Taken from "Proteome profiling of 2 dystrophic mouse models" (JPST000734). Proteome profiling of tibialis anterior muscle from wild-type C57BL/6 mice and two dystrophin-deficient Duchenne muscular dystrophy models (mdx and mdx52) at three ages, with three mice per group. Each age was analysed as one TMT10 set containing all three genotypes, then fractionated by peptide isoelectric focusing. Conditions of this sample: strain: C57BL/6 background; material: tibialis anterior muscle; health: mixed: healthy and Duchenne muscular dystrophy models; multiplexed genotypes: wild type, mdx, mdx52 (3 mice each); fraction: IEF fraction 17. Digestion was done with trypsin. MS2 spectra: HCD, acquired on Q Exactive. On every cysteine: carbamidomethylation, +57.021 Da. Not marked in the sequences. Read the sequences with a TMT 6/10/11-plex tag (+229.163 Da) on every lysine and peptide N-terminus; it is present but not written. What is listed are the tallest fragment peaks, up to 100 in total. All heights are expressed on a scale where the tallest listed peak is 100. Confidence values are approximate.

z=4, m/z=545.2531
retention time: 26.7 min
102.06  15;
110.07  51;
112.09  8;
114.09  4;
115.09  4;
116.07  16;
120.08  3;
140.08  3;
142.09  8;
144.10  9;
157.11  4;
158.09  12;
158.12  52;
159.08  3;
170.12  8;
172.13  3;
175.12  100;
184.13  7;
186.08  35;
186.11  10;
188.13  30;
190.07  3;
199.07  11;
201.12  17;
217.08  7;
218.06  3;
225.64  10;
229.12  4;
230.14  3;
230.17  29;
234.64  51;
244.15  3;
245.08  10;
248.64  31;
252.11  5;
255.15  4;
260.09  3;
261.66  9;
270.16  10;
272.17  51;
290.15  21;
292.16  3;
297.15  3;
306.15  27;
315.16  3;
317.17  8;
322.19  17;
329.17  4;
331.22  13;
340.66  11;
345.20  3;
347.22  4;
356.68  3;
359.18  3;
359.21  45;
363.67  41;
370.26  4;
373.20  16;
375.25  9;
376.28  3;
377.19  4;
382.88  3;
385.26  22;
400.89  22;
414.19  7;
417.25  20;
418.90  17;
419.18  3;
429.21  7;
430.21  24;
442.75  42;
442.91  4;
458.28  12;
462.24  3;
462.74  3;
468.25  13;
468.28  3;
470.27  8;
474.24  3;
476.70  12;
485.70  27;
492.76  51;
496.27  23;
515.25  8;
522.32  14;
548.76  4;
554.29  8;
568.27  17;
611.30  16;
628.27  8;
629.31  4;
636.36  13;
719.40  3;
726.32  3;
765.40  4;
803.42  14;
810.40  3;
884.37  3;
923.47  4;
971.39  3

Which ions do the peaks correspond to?
175.12,y1 +R
272.17,y2 +P
385.26,y3 +L
522.32,y4 +H
261.66,y4^2
636.36,y5 +N
765.40,y6 +E
923.47,y8 +SA
462.24,y8^2
359.21,b1 +E
496.27,b2 +H
248.64,b2^2
611.30,b3 +D
306.15,b3^2
726.32,b4 +N(deam)
363.67,b4^2
485.70,b6^2 +ED
628.27,b9^2 +LGD
157.11,y1-H2O
158.09,y1-NH3
255.15,y2-NH3
297.15,b3-H2O^2
419.18,b5-H2O^2
476.70,b6-H2O^2
331.22,a1
159.08,internal SA
201.12,internal DL-CO
217.08,internal N(deam)E-CO
229.12,internal DL
245.08,internal N(deam)E
252.11,internal NH
260.09,internal GDS
102.06,E immonium
110.07,H immonium
112.09,R-NH3 immonium
230.17,cleaved tag
462.74,y8^2 M+1

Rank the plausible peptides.
1) EHDN(deam)EDLGDSAENHLPR, probability 99%

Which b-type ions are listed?
b1, b2, b3, b4, b6 and b9.

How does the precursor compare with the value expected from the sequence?
The deviation from the calculated m/z of 545.2529 is +0.4 ppm.

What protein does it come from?
Histidine-rich calcium-binding protein (Hrc, Q9WVE4), residues 120 to 136.

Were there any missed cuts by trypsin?
It has none.